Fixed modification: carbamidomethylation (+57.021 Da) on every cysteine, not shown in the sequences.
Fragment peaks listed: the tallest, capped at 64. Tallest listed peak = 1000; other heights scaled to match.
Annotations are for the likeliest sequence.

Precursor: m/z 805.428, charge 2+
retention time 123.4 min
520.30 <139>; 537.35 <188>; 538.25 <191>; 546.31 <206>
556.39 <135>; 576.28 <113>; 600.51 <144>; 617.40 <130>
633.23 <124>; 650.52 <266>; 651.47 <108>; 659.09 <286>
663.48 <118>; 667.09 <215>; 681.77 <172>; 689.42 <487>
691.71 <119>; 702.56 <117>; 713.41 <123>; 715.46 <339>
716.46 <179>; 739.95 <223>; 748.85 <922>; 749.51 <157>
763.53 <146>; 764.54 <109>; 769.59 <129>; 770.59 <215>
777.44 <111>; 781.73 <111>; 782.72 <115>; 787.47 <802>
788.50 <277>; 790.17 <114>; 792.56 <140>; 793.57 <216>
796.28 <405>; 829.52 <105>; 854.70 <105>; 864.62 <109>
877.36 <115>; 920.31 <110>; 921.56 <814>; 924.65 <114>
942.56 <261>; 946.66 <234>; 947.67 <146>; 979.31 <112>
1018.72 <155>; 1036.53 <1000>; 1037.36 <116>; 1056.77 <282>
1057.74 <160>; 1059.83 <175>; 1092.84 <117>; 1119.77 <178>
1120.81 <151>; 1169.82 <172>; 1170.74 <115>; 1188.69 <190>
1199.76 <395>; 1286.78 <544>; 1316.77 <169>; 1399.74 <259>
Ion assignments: 537.35: y4, 650.52: y5, 763.53: y6, 864.62: y7, 921.56: y8, 1036.53: y9, 1199.76: y10, 600.51: y10 2+, 1286.78: y11, 1399.74: y12, 748.85: y13 2+, 689.42: b6, 1188.69: b11, 1316.77: b12, 520.30: y4-NH3, 556.39: b5-H2O, 829.52: b8-H2O, 942.56: b9-H2O, 546.31: a5, 796.28: parent-H2O 2+, 651.47: y5 M+1, 1037.36: y9 M+1
Candidates, best first:
#1 LPLSYN(+0.98)GTIIDQFK: 99%
Theoretical neutral mass: 1608.8399 Da
Share of listed intensity explained: 49%
Bonds covered: 12 of 13
Taxon: Staphylococcus aureus

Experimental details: Sample source (organism): Staphylococcus aureus subsp. aureus str. Newman. Enzyme used for proteolysis: trypsin. Fragmentation was done with CID. Fragment m/z values are accurate only to about 0.5.